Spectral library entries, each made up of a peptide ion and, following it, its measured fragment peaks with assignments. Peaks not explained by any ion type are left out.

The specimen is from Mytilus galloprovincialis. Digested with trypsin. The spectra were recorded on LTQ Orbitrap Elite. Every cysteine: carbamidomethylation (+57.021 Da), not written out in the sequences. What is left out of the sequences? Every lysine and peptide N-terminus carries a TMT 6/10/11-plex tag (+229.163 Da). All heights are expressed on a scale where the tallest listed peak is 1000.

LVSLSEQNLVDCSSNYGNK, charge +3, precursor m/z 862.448
101.070|125 imm(Q)
102.055|135 imm(E)
136.076|154 imm(Y)
217.082|165 int. SE
230.170|995 tag ion
243.108|124 int. QN
315.259|158 a(1)
343.254|372 b(1)
376.275|355 y(1)
442.321|442 b(2)
490.319|261 y(2)
529.354|863 b(3)
547.340|766 y(3)
614.444|170 a(4)
624.427|144 b(4)-H2O
642.439|839 b(4)
710.404|303 y(4)
711.455|485 b(5)-H2O
729.471|1000 b(5)
824.448|238 y(5)
830.520|288 a(6)
840.505|215 b(6)-H2O
858.514|970 b(6)
911.479|281 y(6)
986.571|582 b(7)
998.509|133 y(7)
1072.613|145 a(8)
1083.594|176 b(8)-NH3
1100.616|617 b(8)
1273.567|237 y(9)
Match confidence: 0.99